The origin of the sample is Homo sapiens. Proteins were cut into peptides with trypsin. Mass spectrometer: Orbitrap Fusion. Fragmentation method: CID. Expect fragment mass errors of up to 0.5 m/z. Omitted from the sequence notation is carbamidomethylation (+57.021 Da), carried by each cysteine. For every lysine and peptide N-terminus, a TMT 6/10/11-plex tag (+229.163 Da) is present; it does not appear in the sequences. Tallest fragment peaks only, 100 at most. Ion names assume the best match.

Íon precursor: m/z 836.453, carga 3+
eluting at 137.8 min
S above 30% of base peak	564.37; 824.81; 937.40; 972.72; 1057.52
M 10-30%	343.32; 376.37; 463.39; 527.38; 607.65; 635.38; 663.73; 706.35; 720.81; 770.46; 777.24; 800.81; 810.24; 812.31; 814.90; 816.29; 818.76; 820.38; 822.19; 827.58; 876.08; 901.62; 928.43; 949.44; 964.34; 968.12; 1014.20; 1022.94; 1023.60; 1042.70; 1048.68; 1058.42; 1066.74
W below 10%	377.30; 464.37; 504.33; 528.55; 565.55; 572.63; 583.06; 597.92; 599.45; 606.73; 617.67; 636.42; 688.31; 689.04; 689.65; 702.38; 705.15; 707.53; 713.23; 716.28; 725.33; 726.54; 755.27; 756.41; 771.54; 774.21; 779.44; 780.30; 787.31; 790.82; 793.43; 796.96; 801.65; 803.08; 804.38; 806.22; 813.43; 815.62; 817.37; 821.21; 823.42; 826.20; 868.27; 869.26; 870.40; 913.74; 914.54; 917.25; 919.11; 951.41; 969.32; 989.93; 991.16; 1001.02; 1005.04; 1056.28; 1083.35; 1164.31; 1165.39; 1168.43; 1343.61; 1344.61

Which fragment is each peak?
376.37 is y1 +K | 463.39 is y2 +S | 564.37 is y3 +T | 635.38 is y4 +A | 706.35 is y5 +A | 949.44 is y7 +DQ | 991.16 is y17²⁺ | 343.32 is b1 +L | 527.38 is b3 +PS | 725.33 is b5 +PT | 812.31 is b6 +S | 1343.61 is b11 | 901.62 is b15²⁺ | 937.40 is b16²⁺ +A | 972.72 is b17²⁺ +A | 1022.94 is b18²⁺ +T | 1066.74 is b19²⁺ +S | 1014.20 is b18-H2O²⁺ | 1057.52 is b19-H2O²⁺ | 377.30 is y1 isotope | 464.37 is y2 isotope | 565.55 is y3 isotope | 636.42 is y4 isotope | 707.53 is y5 isotope | 813.43 is b6 isotope | 1344.61 is b11 isotope

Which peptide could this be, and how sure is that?
LPSPTSPFSSLSQDQAATSK
Conf.: confident, 99%
Other candidates: none close

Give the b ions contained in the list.
b1, b3, b5, b6, b11, b15, b16, b17, b18 and b19.